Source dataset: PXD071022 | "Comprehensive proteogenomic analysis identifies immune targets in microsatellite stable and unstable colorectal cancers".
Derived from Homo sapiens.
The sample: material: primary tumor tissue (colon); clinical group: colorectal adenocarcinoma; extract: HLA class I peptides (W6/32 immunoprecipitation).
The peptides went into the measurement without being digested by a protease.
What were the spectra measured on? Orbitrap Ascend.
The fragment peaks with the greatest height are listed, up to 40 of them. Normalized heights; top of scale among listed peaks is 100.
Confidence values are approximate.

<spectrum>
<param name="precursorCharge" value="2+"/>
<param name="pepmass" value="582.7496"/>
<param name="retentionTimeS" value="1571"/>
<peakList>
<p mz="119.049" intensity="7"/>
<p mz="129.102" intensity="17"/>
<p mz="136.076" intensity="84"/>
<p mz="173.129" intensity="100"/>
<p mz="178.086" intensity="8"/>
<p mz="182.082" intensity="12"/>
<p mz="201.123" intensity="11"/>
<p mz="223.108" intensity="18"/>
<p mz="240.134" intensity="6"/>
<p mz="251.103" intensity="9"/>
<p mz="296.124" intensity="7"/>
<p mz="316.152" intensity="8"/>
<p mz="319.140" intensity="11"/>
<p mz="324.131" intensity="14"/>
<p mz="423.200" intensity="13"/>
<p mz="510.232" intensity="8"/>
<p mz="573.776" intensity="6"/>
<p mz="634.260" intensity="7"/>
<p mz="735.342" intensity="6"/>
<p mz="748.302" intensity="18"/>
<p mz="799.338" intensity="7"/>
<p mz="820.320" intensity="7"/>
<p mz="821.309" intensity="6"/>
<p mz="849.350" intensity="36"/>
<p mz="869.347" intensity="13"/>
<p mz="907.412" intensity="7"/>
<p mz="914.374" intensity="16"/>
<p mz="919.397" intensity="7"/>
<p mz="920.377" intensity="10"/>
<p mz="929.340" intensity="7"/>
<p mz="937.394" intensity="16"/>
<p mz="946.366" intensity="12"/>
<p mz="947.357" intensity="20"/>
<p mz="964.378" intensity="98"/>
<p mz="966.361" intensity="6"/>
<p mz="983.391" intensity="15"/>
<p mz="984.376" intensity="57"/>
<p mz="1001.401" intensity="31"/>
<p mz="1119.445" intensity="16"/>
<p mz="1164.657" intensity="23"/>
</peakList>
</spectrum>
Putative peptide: SLDTNNNSHY
Match confidence: very strong
Molecular formula: C47H69N15O20
Calculated mass: 1163.4843 Da
Precursor error: +0.3 ppm
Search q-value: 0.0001
Protein match: Activating transcription factor 7-interacting protein 2 (ATF7IP2, Q5U623)
Protein positions: 272-281
Organism: Homo sapiens
Peak identities: 182.082 y1 | 319.140 y2 | 634.260 y5 | 748.302 y6 | 849.350 y7 | 964.378 y8 | 201.123 b2 | 316.152 b3 | 946.366 y8-H2O | 947.357 y8-NH3 | 173.129 a2 | 136.076 imm. Y
Further peaks fit a co-eluting peptide: YSDM[Oxidation]REANY (2+), giving 251.103 b2 | 296.124 y2 | 799.338 y6 | 869.347 b7 | 914.374 y7 | 983.391 b8 | 1001.401 y8